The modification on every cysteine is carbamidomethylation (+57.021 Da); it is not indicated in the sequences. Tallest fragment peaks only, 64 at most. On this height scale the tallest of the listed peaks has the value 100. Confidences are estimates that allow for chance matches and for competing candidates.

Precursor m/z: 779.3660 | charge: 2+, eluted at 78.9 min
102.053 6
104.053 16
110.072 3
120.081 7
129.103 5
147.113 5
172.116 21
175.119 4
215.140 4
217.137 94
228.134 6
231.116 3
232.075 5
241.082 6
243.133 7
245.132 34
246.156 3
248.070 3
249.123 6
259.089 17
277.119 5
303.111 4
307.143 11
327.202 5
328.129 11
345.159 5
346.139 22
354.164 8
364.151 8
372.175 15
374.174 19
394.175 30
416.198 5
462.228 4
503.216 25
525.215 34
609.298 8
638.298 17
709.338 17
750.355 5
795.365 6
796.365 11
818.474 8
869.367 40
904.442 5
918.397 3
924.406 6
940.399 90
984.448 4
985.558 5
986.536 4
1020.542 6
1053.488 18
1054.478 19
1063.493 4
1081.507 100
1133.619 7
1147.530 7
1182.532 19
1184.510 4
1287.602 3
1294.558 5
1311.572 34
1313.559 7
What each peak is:
- a1, 102.05
- imm(F), 120.08
- y1, 175.12
- a2, 249.12
- b2, 277.12
- b3-H2O, 346.14
- b3, 364.15
- y7, 750.36
- y9, 984.45
- y10-H2O, 1063.49
- y10, 1081.51
Call: EFSIPSFTSICGGR
Match probability: 90%
Mods: only the fixed ones
Monoisotopic mass: 1556.7293 Da
Backbone bonds with an ion: 6 of 13
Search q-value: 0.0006
Order not shown by the fragments: E1-F2, S6-F7, T8-G13
Likely co-fragmented peptide: MIEEIACAIMSCK, 2+, precursor 778.35. Ions: y1 147.11, b2 245.13, y2 307.14, b3 374.17, y3 394.18, b4 503.22, y4 525.22, y5 638.30, y6 709.34, y7 869.37, y8 940.40, y9 1053.49, y10 1182.53, y11 1311.57

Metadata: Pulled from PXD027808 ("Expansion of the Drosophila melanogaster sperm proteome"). Sample source (organism): Drosophila melanogaster. Conditions of this sample: strain: w1118; material: sperm from seminal vesicles; time: 7 days old; medium: cornmeal medium. The digestion used trypsin. Source instrument: Q Exactive.